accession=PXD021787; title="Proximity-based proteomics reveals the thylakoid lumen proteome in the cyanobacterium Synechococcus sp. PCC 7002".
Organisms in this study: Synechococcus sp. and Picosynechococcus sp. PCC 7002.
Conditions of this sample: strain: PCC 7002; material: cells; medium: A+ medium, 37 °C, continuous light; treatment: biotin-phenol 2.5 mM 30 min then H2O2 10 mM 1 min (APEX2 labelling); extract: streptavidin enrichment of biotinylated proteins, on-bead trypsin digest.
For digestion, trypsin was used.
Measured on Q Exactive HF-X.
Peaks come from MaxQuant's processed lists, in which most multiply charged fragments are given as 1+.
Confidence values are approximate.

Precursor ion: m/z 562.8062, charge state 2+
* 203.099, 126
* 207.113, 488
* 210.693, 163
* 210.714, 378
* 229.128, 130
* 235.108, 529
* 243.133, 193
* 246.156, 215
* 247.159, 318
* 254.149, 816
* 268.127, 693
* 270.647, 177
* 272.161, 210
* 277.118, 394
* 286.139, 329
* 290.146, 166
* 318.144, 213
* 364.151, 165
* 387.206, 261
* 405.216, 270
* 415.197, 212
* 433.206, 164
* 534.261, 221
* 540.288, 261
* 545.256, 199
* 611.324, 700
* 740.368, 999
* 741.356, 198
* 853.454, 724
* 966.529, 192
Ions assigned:
290.146,y2
540.288,y4
611.324,y5
740.368,y6
853.454,y7
966.529,y8
272.161,b3
254.149,b3-H2O
243.133,internal IE
Peptide call: GTIIEAHLDR (prob. 99%)
Mods: none
Elemental formula: C48H81N15O16
Error: -0.6 ppm
Share of listed intensity explained: 42%
Bond coverage: 6 of 9
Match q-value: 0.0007
Protein match: Translation initiation factor IF-2 (infB, B1XI09)
Residues: 650-659
Precursor neutral mass: 1123.598 Da